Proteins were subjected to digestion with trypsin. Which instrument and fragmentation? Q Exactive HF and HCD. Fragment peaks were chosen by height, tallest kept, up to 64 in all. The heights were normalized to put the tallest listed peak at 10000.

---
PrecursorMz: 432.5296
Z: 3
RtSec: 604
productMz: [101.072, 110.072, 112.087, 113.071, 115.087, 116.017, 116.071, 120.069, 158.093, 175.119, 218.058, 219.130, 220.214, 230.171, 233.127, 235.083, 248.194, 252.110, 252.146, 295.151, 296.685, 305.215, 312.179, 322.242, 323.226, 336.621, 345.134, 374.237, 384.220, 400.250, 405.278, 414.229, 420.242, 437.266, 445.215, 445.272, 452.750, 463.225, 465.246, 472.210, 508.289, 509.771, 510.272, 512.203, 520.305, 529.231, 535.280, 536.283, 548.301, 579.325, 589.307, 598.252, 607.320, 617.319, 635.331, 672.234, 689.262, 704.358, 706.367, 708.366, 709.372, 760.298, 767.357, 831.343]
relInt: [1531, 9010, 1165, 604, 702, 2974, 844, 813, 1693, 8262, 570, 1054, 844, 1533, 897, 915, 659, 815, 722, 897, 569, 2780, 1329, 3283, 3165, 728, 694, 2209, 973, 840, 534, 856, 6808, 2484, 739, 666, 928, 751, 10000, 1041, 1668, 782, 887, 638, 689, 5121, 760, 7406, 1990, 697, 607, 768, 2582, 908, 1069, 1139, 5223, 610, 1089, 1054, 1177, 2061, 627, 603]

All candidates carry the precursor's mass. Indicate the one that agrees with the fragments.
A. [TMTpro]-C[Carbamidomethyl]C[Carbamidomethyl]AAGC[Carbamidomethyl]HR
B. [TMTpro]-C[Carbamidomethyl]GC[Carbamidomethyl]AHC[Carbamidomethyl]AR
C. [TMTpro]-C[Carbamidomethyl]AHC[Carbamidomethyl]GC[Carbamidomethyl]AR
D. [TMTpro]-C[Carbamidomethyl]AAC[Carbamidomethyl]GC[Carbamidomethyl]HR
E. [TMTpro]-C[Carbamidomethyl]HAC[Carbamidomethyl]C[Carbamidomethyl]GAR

D, which is [TMTpro]-C[Carbamidomethyl]AAC[Carbamidomethyl]GC[Carbamidomethyl]HR. Matched fragment ions of the b and y series: 7 for A, 3 for B, 5 for C, 12 for D and 3 for E.

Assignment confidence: confident, 99%
Ions assigned:
b1 465.246
H immonium 110.072
y1 175.119
b2 536.283
y5 689.262
y4 529.231
intact tag 305.215
b3 607.320
y6 760.298
y1-17 158.093
a2 508.289
y2 312.179
R-17 immonium 112.087
y5-17 672.234
y3 472.210
y2-17 295.151
y5-17(2+) 336.621
a3 579.325
y5(2+) 345.134
y4-17 512.203
b4 767.357
b3-18 589.307
y7 831.343
int C[Carbamidomethyl]G 218.058